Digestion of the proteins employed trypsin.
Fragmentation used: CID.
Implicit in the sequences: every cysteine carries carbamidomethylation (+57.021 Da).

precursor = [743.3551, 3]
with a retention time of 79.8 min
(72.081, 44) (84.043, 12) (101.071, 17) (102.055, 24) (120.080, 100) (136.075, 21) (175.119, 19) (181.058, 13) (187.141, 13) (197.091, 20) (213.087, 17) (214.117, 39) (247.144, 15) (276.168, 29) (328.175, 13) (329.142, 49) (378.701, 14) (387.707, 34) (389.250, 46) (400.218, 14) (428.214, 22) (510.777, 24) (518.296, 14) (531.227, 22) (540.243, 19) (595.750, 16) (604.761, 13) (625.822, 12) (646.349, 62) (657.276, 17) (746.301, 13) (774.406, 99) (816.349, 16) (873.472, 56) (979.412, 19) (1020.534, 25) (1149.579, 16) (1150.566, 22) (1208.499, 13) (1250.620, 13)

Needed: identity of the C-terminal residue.
The residue is arginine (R).

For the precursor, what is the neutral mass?
It comes to 2227.043 Da, via (m/z − 1.00728) × 3.

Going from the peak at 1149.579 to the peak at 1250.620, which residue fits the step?
The two peaks differ by 101.041; this matches threonine (T), residue mass 101.048.

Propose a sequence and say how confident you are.
VNDVGGDSAYTEFVQQELTR
Confidence: high, 99%
Could also be: nothing close

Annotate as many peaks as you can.
72.081 is imm V | 84.043 is imm E-H2O | 101.071 is imm Q | 102.055 is imm E | 120.080 is imm F | 136.075 is imm Y | 175.119 is y1 | 197.091 is b2-NH3 | 214.117 is b2 | 247.144 is internal-FV | 276.168 is y2 | 329.142 is b3 | 378.701 is y6-H2O++ | 387.707 is y6++ | 389.250 is y3 | 400.218 is a4 | 428.214 is b4 | 510.777 is y8++ | 518.296 is y4 | 625.822 is y10++ | 646.349 is y5 | 657.276 is b7 | 774.406 is y6 | 873.472 is y7 | 1020.534 is y8 | 1149.579 is y9 | 1208.499 is b12 | 1250.620 is y10

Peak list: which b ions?
b2, b3, b4, b7 and b12.